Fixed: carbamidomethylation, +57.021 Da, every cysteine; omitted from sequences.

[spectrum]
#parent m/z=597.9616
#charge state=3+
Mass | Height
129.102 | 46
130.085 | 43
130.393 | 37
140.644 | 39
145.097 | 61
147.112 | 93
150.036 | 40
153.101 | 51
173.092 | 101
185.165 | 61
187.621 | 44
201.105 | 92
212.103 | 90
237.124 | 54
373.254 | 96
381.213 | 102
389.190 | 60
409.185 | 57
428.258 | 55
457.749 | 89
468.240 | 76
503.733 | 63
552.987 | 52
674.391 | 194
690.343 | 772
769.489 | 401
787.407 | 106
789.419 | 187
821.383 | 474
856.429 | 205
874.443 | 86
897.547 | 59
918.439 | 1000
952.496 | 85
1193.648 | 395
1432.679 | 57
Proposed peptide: ATPHPPSVSPMSDDVVR [strong, 90%]
Mods: none | Calculated mass: 1790.8621 Da | Error: +0.5 ppm | Share of listed intensity explained: 55% | Bond coverage: 6 of 16 | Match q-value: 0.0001 | Measured neutral mass: 1790.863 Da | Order taken from the database: A1-T2, P3-V8, S12-D14, V15-R17
Peak labels: 918.439 (y8); 690.343 (y6); 821.383 (y7); 856.429 (b9-H2O); 787.407 (b8); 381.213 (int PPSV); 173.092 (b2); 373.254 (y3); 874.443 (b9); 145.097 (a2); 389.190 (b4-H2O)

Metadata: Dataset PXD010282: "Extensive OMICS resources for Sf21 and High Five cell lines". Organisms in this study: Spodoptera frugiperda and Trichoplusia ni. The sample: strain: High Five; material: cells; extract: tryptic peptides, high pH reversed-phase prefractionated; method: MaxQuant Andromeda peak list, HCD FTMS. Digested with trypsin. Fragment m/z values are singly charged equivalents where a charge could be assigned, and as recorded otherwise.